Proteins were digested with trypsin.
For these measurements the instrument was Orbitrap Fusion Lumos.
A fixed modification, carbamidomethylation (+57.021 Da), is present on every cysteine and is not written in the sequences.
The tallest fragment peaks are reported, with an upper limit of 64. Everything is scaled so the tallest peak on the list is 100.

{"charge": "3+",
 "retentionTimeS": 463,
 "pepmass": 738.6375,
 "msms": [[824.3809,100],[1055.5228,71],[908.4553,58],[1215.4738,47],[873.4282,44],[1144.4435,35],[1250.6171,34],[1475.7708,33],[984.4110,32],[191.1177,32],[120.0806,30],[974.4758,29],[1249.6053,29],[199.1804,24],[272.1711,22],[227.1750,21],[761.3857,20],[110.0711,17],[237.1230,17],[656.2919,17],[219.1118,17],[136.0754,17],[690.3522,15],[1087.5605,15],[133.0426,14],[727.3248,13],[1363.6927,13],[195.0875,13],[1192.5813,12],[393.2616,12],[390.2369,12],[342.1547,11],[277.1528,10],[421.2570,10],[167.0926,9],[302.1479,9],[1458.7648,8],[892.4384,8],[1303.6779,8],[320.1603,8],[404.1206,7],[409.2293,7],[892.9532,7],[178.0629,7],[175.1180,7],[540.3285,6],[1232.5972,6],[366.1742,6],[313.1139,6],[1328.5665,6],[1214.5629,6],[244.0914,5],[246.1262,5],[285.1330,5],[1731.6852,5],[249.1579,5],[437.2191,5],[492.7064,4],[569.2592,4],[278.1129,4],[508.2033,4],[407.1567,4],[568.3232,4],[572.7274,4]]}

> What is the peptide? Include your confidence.
AFTYNECIACCPASCHPR, near certain

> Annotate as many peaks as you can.
110.0711 = imm. H | 120.0806 = imm. F | 133.0426 = imm. C(cam) | 136.0754 = imm. Y | 175.1180 = y_1 | 191.1177 = a_2 | 219.1118 = b_2 | 244.0914 = int NE | 272.1711 = y_2 | 278.1129 = int YN | 285.1330 = y_4^2 | 302.1479 = b_3-18 | 320.1603 = b_3 | 404.1206 = int NEC | 407.1567 = int YNE | 409.2293 = y_3 | 492.7064 = y_8^2 | 508.2033 = int TYNE | 569.2592 = y_4 | 572.7274 = y_9^2 | 656.2919 = y_5 | 727.3248 = y_6 | 824.3809 = y_7 | 984.4110 = y_8 | 1144.4435 = y_9 | 1215.4738 = y_10 | 1328.5665 = y_11 | 1731.6852 = y_14

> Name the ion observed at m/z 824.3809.
m/z 824.3809 represents y_7, namely the last 7 residues (PASCHPR), charge 1+.

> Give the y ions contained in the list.
y1, y2, y3, y4, y5, y6, y7, y8, y9, y10, y11 and y14.

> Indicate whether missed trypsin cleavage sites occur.
None present.

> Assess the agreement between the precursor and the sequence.
Theoretical m/z = 738.6376, thus error = -0.2 ppm.